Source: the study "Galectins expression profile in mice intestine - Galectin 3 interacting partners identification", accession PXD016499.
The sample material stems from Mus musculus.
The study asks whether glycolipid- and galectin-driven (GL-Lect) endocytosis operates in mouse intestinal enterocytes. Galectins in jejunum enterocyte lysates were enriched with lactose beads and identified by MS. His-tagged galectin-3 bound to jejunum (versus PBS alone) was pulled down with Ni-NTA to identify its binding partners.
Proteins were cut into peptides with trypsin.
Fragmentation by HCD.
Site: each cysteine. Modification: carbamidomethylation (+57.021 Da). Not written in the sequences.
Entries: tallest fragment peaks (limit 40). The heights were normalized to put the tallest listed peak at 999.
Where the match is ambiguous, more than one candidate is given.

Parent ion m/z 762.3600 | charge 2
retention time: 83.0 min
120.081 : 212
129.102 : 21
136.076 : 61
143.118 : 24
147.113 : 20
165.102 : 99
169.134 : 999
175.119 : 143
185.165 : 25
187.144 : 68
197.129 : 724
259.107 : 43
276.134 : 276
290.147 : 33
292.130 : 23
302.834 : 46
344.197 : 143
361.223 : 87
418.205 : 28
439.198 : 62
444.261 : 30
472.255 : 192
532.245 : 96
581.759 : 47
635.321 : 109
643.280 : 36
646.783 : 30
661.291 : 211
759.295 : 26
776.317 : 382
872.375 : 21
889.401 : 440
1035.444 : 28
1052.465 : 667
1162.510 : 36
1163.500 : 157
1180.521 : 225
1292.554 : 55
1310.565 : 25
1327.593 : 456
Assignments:
175.12 y1+ +R
290.15 y2+ +D
418.21 y3+ +Q
532.25 y4+ +N
661.29 y5+ +E
776.32 y6+ +D
889.40 y7+ +I
1052.47 y8+ +Y
1180.52 y9+ +Q
1327.59 y10+ +F
197.13 b2+ +[+26.0157]-AV
344.20 b3+ +F
472.26 b4+ +Q
635.32 b5+ +Y
643.28 y5-H2O+
759.30 y6-NH3+
872.38 y7-NH3+
1035.44 y8-NH3+
1162.51 y9-H2O+
1163.50 y9-NH3+
581.76 y9-H2O++
1310.57 y10-NH3+
169.13 a2+
444.26 a4+
276.13 int. FQ
292.13 int. QY
439.20 int. FQY
120.08 immonium F
136.08 immonium Y
ID: [+26.0157]-AVFQYIDENQDR (prob. 85%) / none of these (prob. 15%)
Calculated mass: 1522.7052 Da | From protein: Cytosolic non-specific dipeptidase (Cndp2, Q9D1A2) | Species: Mus musculus | Measured neutral mass: 1522.705 Da